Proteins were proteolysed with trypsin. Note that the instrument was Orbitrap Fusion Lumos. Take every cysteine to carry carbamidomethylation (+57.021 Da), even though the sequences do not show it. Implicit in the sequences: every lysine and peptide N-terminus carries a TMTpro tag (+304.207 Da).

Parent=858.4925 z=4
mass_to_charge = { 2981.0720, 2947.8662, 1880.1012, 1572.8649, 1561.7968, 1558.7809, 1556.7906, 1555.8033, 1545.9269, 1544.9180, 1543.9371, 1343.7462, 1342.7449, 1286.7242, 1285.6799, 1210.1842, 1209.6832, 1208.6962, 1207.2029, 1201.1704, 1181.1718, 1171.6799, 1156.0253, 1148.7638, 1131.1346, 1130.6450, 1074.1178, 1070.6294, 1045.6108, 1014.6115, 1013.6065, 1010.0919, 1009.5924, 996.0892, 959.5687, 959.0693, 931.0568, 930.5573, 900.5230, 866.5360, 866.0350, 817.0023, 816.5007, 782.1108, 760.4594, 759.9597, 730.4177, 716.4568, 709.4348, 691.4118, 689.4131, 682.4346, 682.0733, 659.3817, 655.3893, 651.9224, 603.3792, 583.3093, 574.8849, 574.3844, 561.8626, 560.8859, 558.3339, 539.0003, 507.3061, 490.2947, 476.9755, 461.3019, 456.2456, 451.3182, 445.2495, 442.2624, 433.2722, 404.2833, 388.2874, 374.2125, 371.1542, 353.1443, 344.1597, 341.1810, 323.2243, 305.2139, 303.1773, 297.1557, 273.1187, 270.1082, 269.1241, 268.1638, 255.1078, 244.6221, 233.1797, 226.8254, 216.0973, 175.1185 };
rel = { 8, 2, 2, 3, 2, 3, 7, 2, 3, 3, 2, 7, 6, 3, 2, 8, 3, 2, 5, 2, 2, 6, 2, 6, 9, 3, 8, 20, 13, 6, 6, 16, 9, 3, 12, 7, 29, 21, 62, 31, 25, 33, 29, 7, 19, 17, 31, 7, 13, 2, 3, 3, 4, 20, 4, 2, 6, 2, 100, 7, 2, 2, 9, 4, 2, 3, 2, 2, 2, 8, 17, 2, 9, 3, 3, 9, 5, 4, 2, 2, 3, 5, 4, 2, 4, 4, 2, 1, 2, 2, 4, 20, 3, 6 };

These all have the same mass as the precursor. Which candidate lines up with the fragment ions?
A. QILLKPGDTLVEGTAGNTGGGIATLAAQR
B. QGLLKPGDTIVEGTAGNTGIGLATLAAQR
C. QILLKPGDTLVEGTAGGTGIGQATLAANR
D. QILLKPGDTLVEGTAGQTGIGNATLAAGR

B, QGLLKPGDTIVEGTAGNTGIGLATLAAQR.

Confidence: almost certain
Ion assignments: b5²⁺ (574.8849), y9 (900.5230), b10²⁺+i (817.0023), y7 (730.4177), b11²⁺+i (866.5360), b10²⁺ (816.5007), b12²⁺+i (931.0568), b11²⁺ (866.0350), b12²⁺ (930.5573), y11 (1070.6294), y6 (659.3817), b9²⁺+i (760.4594), y4 (445.2495), b9²⁺ (759.9597), b14²⁺+i (1010.0919), b8²⁺ (709.4348), b13²⁺+i (959.5687), y3 (374.2125), b1 (433.2722), b14²⁺ (1009.5924), y5 (558.3339), b19²⁺+i (1210.1842), b4 (716.4568), b13²⁺ (959.0693), y14+i (1343.7462), y10+i (1014.6115), y14 (1342.7449), y10 (1013.6065), b5 (1148.7638), y1 (175.1185), b3 (603.3792), y12 (1171.6799), intact tag (305.2139), int(PGDT) (371.1542), int(GNT) (273.1187), int(PGD) (270.1082), y2 (303.1773), int(NT) (216.0973), b19²⁺ (1209.6832), b2 (490.2947), b17²⁺ (1130.6450), b18²⁺ (1181.1718), b19-NH3²⁺ (1201.1704), int(PGDTIV) (583.3093), y10²⁺ (507.3061), int(GNT-H2O) (255.1078), b7²⁺ (651.9224)